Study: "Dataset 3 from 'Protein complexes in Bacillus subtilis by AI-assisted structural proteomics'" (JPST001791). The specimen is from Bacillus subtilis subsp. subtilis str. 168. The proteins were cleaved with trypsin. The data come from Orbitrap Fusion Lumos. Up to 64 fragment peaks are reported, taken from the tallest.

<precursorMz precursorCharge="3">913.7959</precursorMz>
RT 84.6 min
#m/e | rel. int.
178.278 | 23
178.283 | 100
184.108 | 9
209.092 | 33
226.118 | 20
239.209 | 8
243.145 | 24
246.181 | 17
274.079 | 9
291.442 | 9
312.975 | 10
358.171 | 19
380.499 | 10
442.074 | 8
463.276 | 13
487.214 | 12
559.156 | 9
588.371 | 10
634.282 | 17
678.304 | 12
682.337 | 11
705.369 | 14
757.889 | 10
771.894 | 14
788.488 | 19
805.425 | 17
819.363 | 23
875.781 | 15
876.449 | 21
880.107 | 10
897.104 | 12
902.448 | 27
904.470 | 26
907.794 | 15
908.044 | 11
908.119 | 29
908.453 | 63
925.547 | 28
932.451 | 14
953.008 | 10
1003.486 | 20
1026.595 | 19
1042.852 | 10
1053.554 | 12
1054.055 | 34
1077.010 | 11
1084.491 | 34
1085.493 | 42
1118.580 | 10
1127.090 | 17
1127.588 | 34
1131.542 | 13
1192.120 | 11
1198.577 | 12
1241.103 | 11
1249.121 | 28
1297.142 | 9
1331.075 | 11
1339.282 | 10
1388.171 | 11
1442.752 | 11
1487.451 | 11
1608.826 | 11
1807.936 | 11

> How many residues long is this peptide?
The peptide has 24 residues.

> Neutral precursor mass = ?
With 1.00728 as the proton mass, (m/z − 1.00728) × 3 = 2738.366 Da.

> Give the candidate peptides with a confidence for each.
NKDEFGQLAQSFNSFTHSLTQIVK, 0.99

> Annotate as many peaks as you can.
246.181: y2 | 588.371: y5 | 788.488: y7 | 925.547: y8 | 463.276: y8^2 | 1026.595: y9 | 1608.826: y14 | 1807.936: y16 | 904.470: y16^2 | 1053.554: y19^2 | 1127.090: y20^2 | 1249.121: y22^2 | 875.781: y23^3 | 243.145: b2 | 358.171: b3 | 487.214: b4 | 634.282: b5 | 819.363: b7 | 932.451: b8 | 1003.486: b9 | 1131.542: b10 | 1297.142: b23^2 | 1118.580: y20-NH3^2 | 226.118: b2-NH3 | 907.794: precursor-H2O^3 | 908.119: precursor-NH3^3 | 908.453: precursor-NH3^3 13C | 1127.588: y20^2 13C